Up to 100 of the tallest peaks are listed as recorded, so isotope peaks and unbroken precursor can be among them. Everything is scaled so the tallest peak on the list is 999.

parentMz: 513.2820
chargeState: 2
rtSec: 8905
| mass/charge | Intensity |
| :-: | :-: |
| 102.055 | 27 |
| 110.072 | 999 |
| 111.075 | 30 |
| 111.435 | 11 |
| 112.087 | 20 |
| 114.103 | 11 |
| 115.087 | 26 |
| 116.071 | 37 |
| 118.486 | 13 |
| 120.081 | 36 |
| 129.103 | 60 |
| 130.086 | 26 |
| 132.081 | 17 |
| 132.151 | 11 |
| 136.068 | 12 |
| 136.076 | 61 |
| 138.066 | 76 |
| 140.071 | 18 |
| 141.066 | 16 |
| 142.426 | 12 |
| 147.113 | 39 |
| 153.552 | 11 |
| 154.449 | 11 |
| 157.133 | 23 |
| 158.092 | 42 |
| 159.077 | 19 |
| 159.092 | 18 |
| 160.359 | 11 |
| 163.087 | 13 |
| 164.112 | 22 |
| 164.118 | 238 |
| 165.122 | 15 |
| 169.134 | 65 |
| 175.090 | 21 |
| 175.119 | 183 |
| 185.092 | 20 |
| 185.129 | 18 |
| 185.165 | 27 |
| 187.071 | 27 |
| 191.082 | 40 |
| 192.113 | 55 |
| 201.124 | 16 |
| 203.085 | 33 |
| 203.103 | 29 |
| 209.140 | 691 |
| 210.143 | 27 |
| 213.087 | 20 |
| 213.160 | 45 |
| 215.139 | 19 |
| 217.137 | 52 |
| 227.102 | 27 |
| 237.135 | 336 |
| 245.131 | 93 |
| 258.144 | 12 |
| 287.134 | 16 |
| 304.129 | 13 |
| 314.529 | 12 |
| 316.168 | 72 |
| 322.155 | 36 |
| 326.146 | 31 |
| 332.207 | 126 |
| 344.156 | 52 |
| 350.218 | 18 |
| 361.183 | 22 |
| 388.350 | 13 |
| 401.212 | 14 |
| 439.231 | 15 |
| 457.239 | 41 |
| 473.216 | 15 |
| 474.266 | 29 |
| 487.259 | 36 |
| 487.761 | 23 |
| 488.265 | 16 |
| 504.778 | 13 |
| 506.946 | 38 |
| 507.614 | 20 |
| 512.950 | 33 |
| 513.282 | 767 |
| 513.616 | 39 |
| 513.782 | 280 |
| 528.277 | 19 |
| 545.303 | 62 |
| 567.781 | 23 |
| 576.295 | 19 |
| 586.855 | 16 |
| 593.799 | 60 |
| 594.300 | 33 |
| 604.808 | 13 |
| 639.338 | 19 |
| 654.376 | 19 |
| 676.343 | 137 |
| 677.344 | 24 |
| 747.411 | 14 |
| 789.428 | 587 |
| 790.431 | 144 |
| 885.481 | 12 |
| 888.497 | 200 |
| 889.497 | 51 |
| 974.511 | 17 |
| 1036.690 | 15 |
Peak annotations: 102.055: imm. E; 110.072: imm. H; 111.075: imm. H+i; 112.087: imm. R-NH3; 157.133: internal-AL-CO; 158.092: y1-NH3; 159.077: internal-GE-CO; 175.090: internal-MA-CO; 175.119: y1; 185.129: internal-AL; 185.165: internal-VL-CO; 187.071: internal-GE; 203.085: internal-MA; 209.140: a2; 210.143: a2+i; 213.160: internal-VL; 217.137: internal-LM-CO; 237.135: b2; 245.131: internal-LM; 287.134: y2-NH3; 316.168: internal-LMA; 332.207: b3-H2O; 344.156: y3-NH3; 350.218: b3; 361.183: y3; 457.239: y4-NH3; 474.266: y4; 513.282: parent^2; 513.782: parent^2+i; 528.277: y5-NH3; 545.303: y5; 676.343: y6; 677.344: y6+i; 789.428: y7; 790.431: y7+i; 888.497: y8; 889.497: y8+i
Candidate: HVLMALGER
Probability correct: 99%
Elemental formula: C44H76N14O12S
Calculated mass: 1024.5488 Da
Share of listed intensity explained: 75%
Source protein: BMA-MLC-3 (bma-mlc-3, A0A0I9N6H9)
Position in protein: 105-113
Observed mass: 1024.549 Da

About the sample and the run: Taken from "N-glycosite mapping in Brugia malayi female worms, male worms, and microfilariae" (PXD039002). The sample analysed here came from Brugia malayi. Protease for the digest: trypsin. MS used: Q Exactive.